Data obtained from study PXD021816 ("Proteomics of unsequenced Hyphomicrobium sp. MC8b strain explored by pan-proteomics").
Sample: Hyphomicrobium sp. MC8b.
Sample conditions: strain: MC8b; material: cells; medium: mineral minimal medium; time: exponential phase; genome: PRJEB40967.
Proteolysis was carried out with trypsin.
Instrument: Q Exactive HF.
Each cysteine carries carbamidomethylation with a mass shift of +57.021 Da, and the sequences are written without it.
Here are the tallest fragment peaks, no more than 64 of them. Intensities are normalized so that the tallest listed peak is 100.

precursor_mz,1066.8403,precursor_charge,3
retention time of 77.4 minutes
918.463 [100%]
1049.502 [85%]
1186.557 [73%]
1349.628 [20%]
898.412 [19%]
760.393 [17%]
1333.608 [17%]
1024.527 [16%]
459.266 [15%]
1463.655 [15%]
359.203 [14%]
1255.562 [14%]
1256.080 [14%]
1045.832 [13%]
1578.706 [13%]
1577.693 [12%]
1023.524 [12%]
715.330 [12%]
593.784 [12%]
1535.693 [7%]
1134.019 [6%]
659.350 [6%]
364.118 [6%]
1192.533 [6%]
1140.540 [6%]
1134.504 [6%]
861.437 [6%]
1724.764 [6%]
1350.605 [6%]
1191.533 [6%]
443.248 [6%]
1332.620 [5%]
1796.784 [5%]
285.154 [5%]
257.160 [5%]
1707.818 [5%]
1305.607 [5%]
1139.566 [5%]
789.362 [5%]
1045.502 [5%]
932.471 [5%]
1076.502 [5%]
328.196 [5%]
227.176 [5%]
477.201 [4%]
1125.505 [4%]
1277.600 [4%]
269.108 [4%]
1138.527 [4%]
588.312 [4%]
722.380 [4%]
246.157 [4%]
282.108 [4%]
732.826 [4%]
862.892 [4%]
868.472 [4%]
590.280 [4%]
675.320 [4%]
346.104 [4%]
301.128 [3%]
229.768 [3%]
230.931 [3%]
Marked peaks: y2 +AR = 246.157, y4 +NV = 459.266, y5 +E = 588.312, y6 +A = 659.350, y7 +T = 760.393, y8 +T = 861.437, y9 +G = 918.463, y10 +M = 1049.502, y11 +H = 1186.557, y11²⁺ = 593.784, y12 +Y = 1349.628, y12²⁺ = 675.320, y13 +N = 1463.655, y14 +N = 1577.693, y14²⁺ = 789.362, y15 +F = 1724.764, y15²⁺ = 862.892, y16²⁺ +A = 898.412, y20²⁺ = 1134.019, y21²⁺ +D = 1191.533, y22²⁺ +K = 1255.562, b2 +LI = 227.176, b4 +DT = 443.248, b5 +M[+15.9949] = 590.280, b8 +VKD = 932.471, y3-NH3 = 328.196, y12-NH3 = 1332.620, y20-NH3²⁺ = 1125.505, b8-CH4SO = 868.472, precursor-CH4SO³⁺ = 1045.502, internal-HM = 269.108, internal-NVA = 285.154, internal-YH = 301.128, internal-DTM[+15.9949]-H2O = 346.104, internal-DTM[+15.9949] = 364.118, internal-IDTM[+15.9949] = 477.201, precursor-CH4SO³⁺ M+1 = 1045.832, y14 M+1 = 1578.706
Peptide matches:
1. LIDTM[+15.9949]VKDGLWDAFNNYHMGTTAENVAR (confidence 99%)
PTMs: oxidation on M5
Molecular formula: C139H212N38O45S2
Theoretical neutral mass: 3197.4910 Da
Intensity explained: 75%
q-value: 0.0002
Observed mass: 3197.499 Da
Order not shown by the fragments: D3-T4, G9-D12, N25-V26, A27-R28